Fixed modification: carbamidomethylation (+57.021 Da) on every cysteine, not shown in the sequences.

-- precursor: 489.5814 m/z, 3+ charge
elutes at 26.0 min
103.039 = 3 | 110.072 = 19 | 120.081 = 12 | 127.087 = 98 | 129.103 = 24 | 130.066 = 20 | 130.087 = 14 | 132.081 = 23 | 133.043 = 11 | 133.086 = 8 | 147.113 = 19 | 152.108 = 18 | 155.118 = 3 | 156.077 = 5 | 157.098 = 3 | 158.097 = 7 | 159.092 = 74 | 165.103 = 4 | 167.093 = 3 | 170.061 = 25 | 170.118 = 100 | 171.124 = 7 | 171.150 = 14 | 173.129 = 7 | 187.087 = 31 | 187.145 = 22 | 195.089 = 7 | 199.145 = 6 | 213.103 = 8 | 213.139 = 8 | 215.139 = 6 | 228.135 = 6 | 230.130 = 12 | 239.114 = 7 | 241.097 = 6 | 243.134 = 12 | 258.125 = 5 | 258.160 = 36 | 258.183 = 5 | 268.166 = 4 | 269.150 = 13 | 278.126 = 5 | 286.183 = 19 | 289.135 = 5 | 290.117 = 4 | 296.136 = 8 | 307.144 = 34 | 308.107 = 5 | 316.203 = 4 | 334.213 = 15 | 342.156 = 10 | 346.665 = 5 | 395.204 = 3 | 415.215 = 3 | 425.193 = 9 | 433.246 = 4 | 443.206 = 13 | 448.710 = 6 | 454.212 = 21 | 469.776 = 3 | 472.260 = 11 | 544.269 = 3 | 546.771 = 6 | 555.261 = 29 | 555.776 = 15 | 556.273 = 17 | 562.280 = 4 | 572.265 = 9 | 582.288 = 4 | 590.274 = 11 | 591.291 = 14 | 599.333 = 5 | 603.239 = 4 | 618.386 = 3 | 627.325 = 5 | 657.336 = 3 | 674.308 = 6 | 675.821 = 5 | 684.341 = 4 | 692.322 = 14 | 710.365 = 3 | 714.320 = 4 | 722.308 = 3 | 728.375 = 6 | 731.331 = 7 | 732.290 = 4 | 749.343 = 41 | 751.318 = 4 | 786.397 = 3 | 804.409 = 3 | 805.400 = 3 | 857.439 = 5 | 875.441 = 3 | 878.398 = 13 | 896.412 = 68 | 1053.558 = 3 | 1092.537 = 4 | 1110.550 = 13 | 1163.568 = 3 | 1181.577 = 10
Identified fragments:
- 110.072: imm(H)
- 120.081: imm(F)
- 129.103: y1-H2O
- 130.087: y1-NH3
- 133.043: imm(C(cam))
- 147.113: y1
- 159.092: imm(W)
- 258.160: a2
- 278.126: int GHT-H2O
- 289.135: y2-H2O
- 290.117: y2-NH3
- 296.136: int GHT
- 307.144: y2
- 342.156: int FGH
- 346.665: y5^2+
- 433.246: int AK[+86.0368]F
- 443.206: int FGHT
- 448.710: y7^2+
- 454.212: y3
- 472.260: int WAK[+86.0368]
- 546.771: y8-H2O^2+
- 555.261: y4
- 555.776: y8^2+
- 556.273: y8^2+ isotope
- 582.288: y9-H2O^2+
- 591.291: y9^2+
- 674.308: y5-H2O
- 675.821: y10-NH3^2+
- 684.341: y10^2+
- 692.322: y5
- 731.331: y6-H2O
- 749.343: y6
- 878.398: y7-H2O
- 896.412: y7
- 1092.537: y8-H2O
- 1110.550: y8
- 1163.568: y9-H2O
- 1181.577: y9
Peptide call: VWAK[+86.0368]FGHTFCK
Reliability: highly likely
Modified residues: hydroxyisobutyrylation on K4
Formula: C70H99N17O16S
Theoretical neutral mass: 1465.7176 Da
Precursor error: +3.2 ppm
Share of listed intensity explained: 48%
Backbone bonds with an ion: 10 of 10
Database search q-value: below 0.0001
Organism: Mus musculus

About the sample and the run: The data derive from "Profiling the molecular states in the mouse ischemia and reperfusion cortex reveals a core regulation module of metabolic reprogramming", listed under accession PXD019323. The sample under study is from Mus musculus. Peptides were produced with trypsin as the protease. These are HCD spectra acquired on Q Exactive Plus.